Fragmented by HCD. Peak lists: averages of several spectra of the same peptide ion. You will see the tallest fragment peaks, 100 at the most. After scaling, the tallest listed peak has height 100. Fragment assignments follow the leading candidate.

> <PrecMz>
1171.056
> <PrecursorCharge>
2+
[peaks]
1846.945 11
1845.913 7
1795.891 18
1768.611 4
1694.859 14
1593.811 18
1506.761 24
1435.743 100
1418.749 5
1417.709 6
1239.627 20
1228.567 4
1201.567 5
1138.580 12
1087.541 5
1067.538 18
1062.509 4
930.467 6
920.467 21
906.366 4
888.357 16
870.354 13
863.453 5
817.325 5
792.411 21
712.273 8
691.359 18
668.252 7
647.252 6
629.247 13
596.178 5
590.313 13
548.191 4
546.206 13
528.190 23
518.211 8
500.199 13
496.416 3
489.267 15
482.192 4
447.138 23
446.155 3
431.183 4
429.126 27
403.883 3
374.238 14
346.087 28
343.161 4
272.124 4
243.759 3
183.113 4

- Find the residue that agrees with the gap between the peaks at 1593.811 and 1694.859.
  Observed 101.048, residue mass 101.048, matched to threonine (T).

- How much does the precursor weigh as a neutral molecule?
  Neutral mass: 2340.097 Da; formula: (m/z − 1.00728) × 2.

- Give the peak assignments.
  * 374.24 = y3
* 489.27 = y4
* 590.31 = y5
* 691.36 = y6
* 792.41 = y7
* 863.45 = y8
* 920.47 = y9
* 1067.54 = y10
* 1138.58 = y11
* 1239.63 = y12
* 1435.74 = y14
* 1506.76 = y15
* 1593.81 = y16
* 1694.86 = y17
* 1795.89 = y18
* 346.09 = b3
* 447.14 = b4
* 546.21 = b5
* 647.25 = b6
* 906.37 = b9
* 1417.71 = y14-H2O
* 429.13 = b4-H2O
* 528.19 = b5-H2O
* 629.25 = b6-H2O
* 817.33 = b8-H2O
* 888.36 = b9-H2O
* 518.21 = a5
* 343.16 = int(N[Deamidated]NI)
* 431.18 = int(N[Deamidated]DTV)

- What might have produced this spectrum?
    N[Deamidated]N[Deamidated]DTVTTSAPVTAFGATTTN[Deamidated]NIK, probability 0.95
  N[Deamidated]N[Deamidated]DTVTTSAPVTAFGATTTNN[Deamidated]IK, probability 0.05
Localization is not certain.

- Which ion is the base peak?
  That peak, m/z 1435.743, is y14: the last 14 residues (PVTAFGATTTNNIK), charge 1+.

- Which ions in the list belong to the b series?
  b3, b4, b5, b6 and b9.